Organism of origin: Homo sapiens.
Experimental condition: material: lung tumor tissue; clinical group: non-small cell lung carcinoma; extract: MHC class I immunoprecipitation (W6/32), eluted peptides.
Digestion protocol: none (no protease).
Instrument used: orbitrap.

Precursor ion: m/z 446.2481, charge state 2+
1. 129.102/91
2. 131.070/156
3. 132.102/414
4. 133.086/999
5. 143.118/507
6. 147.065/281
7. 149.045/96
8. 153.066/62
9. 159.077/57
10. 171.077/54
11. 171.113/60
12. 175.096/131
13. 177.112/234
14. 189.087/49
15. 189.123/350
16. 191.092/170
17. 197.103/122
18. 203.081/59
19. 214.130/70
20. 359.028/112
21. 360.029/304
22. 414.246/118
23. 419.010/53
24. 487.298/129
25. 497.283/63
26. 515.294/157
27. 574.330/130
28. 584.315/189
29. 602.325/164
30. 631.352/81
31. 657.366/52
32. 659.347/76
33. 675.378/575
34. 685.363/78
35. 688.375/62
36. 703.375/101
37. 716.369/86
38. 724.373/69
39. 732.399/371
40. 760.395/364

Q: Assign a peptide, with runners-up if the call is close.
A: GRISTSTGI (confident, 99%)

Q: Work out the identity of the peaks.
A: y1 132.102; y2 189.123; b2 214.130; b4 414.246; b5 515.294; b6 602.325; b7 703.375; b8 760.395; y2-H2O 171.113; b2-NH3 197.103; b5-H2O 497.283; b6-H2O 584.315; b7-H2O 685.363; a5 487.298; a6 574.330; a7 675.378; a8 732.399